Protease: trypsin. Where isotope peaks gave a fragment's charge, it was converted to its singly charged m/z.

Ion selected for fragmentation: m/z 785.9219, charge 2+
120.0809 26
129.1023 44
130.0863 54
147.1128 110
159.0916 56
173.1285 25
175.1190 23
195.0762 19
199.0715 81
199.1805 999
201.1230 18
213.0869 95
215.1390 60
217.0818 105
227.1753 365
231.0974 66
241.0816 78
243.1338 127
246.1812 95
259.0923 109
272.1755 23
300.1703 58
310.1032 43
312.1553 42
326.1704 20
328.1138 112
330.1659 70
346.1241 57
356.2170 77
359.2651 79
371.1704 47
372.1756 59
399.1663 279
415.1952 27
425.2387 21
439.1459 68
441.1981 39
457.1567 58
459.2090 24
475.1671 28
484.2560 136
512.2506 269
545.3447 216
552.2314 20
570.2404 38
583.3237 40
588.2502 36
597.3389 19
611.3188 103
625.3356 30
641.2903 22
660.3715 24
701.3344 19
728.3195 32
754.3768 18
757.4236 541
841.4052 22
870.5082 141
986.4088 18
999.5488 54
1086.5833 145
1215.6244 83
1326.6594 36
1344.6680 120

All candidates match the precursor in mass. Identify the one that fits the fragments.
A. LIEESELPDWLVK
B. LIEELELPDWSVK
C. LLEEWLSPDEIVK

Candidate A. b and y ions that find a matching peak: 14 for A, 7 for B and 8 for C.

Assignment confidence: 0.99
Peak annotations: [(129.1023, "y1-H2O+"), (130.0863, "y1-NH3+"), (147.1128, "y1+"), (159.0916, "imm W"), (199.0715, "ES-H2O internal"), (199.1805, "a2+"), (213.0869, "PD internal"), (215.1390, "IE-CO internal"), (217.0818, "ES internal"), (227.1753, "b2+"), (231.0974, "EE-CO internal"), (241.0816, "EE-H2O internal"), (243.1338, "IE internal"), (246.1812, "y2+"), (259.0923, "EE internal"), (272.1755, "WL-CO internal"), (300.1703, "WL internal"), (312.1553, "SEL-H2O internal"), (326.1704, "LPD internal"), (328.1138, "EES-H2O internal"), (330.1659, "SEL internal"), (346.1241, "EES internal"), (356.2170, "b3+"), (359.2651, "y3+"), (372.1756, "IEE internal"), (399.1663, "PDW internal"), (415.1952, "DWL internal"), (459.2090, "IEES internal"), (475.1671, "EESE internal"), (512.2506, "LPDW internal"), (545.3447, "y4+"), (611.3188, "PDWLV internal"), (660.3715, "y5+"), (701.3344, "b6+"), (757.4236, "y6+"), (870.5082, "y7+"), (999.5488, "y8+"), (1086.5833, "y9+"), (1215.6244, "y10+"), (1326.6594, "y11-H2O+"), (1344.6680, "y11+")]